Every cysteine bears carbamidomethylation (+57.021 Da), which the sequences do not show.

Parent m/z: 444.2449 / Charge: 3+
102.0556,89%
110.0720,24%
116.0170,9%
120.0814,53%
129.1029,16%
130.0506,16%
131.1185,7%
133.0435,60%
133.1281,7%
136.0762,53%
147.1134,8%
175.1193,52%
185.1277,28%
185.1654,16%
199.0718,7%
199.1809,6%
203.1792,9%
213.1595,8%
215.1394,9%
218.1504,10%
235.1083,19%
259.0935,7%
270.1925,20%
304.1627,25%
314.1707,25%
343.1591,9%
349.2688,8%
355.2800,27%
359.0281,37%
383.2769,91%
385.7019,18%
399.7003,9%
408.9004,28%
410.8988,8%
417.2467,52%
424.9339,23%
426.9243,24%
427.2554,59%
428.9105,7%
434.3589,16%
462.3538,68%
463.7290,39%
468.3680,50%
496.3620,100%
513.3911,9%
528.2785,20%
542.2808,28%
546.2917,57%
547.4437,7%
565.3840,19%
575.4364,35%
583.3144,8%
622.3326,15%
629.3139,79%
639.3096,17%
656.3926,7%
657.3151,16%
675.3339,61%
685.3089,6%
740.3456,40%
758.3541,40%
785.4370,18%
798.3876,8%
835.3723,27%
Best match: RLLLCEELER
Match confidence: secure, 99%
Mods: only the fixed ones
Molecular formula: C56H99N17O18S
Error: +4.1 ppm
Explained intensity: 41%
Species: Homo sapiens
Residues the ladder does not order: R1-L2
Matched peaks:
175.1193 y1
304.1627 y2
417.2467 y3
546.2917 y4
675.3339 y5
270.1925 b2
383.2769 b3
496.3620 b4
656.3926 b5
785.4370 b6
528.2785 y4-H2O
355.2800 a3
468.3680 a4
102.0556 imm E
133.0435 imm C(cam)

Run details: The sample was taken from Homo sapiens. The sample: material: cultured cells; method: SILAC triplex (light, medium, heavy), Q Exactive HCD DDA; mixed cell types: embryonic stem cells, embryonic stem cell-derived MSC, bone marrow-derived MSC; extract: cytosolic protein fraction; fraction: 3. Digestion protease: trypsin. The experiment used HCD for fragmentation.